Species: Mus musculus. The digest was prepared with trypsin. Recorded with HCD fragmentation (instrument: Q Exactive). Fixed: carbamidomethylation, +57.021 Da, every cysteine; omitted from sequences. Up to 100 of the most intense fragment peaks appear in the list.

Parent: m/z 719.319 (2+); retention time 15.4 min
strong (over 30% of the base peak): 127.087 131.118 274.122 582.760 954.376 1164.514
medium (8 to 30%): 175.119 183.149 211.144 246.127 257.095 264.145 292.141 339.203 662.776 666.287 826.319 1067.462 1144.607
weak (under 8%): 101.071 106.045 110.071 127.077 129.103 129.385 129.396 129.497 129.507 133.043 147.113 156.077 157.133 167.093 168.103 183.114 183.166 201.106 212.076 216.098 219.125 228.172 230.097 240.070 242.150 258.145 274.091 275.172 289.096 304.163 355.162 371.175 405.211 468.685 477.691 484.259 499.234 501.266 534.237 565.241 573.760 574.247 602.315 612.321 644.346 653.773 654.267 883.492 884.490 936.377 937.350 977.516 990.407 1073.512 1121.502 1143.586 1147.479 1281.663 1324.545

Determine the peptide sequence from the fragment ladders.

The precursor appears at m/z 719.319 with charge 2+; its neutral mass is 1436.623 Da.

y series | from C-terminus | start H2O + H+ (19.018):
y1 175.119: +156.101 = R
y2 304.163: +129.044 = E
y3 405.211: +101.048 = T
y4 565.241: +160.030 = C(+57.02)
y5 666.287: +101.046 = T
y6 826.319: +160.032 = C(+57.02)
y7 954.376: +128.057 = Q
y8 1067.462: +113.086 = L/I
y9 1164.514: +97.052 = P
y10 1324.545: +160.031 = C(+57.02)
Remaining mass between the last y ion and MH+: 113.09 = L/I

The b series is read from the N-terminus and starts from a proton (1.007):
b2 274.122: +273.115 = a mass that would fit C(+57.02) + L/I, or S + W
b3 371.175: +97.053 = P
b4 484.259: +113.084 = L/I
b5 612.321: +128.062 = Q

Peptide match ICPLQCTCTER; calc. mass 1436.621 Da. The masses do not tell L from I, so that choice is not read from the ladders.

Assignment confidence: 99%
What each peak is: [(175.119, "y1"), (304.163, "y2"), (405.211, "y3"), (565.241, "y4"), (666.287, "y5"), (826.319, "y6"), (954.376, "y7"), (477.691, "y7^2"), (1067.462, "y8"), (534.237, "y8^2"), (1164.514, "y9"), (582.760, "y9^2"), (1324.545, "y10"), (662.776, "y10^2"), (274.122, "b2"), (371.175, "b3"), (484.259, "b4"), (612.321, "b5"), (937.350, "y7-NH3"), (468.685, "y7-H2O^2"), (1147.479, "y9-NH3"), (573.760, "y9-H2O^2"), (574.247, "y9-NH3^2"), (653.773, "y10-H2O^2"), (654.267, "y10-NH3^2"), (246.127, "a2"), (183.149, "internal PL-CO"), (211.144, "internal PL"), (242.150, "internal LQ"), (289.096, "internal QC"), (339.203, "internal PLQ"), (499.234, "internal CPLQ"), (101.071, "immonium Q"), (133.043, "immonium C(cam)")]